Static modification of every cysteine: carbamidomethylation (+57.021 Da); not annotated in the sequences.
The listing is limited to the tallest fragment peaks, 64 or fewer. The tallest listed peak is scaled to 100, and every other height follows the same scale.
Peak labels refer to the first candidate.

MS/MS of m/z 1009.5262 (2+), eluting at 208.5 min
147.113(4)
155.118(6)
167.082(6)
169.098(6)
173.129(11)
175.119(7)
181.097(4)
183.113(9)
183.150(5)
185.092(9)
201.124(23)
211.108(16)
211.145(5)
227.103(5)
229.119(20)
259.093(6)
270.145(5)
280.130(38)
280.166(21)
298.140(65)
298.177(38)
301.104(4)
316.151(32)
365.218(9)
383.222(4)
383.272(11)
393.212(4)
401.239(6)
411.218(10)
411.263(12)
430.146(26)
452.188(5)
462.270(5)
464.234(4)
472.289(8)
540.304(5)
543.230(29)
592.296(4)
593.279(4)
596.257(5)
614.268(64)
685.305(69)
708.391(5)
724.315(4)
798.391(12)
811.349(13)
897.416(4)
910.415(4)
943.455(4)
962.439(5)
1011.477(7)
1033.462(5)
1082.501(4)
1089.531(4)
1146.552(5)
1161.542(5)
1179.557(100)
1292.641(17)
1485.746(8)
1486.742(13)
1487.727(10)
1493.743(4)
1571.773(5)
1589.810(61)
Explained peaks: y1 147.113, internal PS-H2O 167.082, internal PA 169.098, internal IP-CO 183.150, internal PS 185.092, a2 201.124, b2-H2O 211.108, internal IP 211.145, b2 229.119, internal PAT 270.145, internal SIP-H2O 280.166, b3-H2O 298.140, internal SIP 298.177, b3 316.151, internal IPSL 411.263, y4 464.234, y5 593.279, b7-H2O 708.391, y6 724.315, y7 811.349, y8 910.415, y10 1082.501, y11-H2O 1161.542, y11 1179.557, y12 1292.641, y15 1589.810
Putative peptide: Q(+0.98)VSIPSLLPATVSMETSEK (prob. 99%)
Modifications: deamidation on Q1; Chemical formula: C87H148N20O32S; Share of listed intensity explained: 53%; Bonds covered: 12 of 18; Protein match: Liprin-beta-1 (PPFIBP1, Q86W92); Residues: 406-424; Order taken from the database: Q1-V2, P5-L7, A10-T11, T16-E18

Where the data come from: Sample from Homo sapiens. Sample details: material: cell line; strain: OVCAR3. Fragment ions were generated by HCD.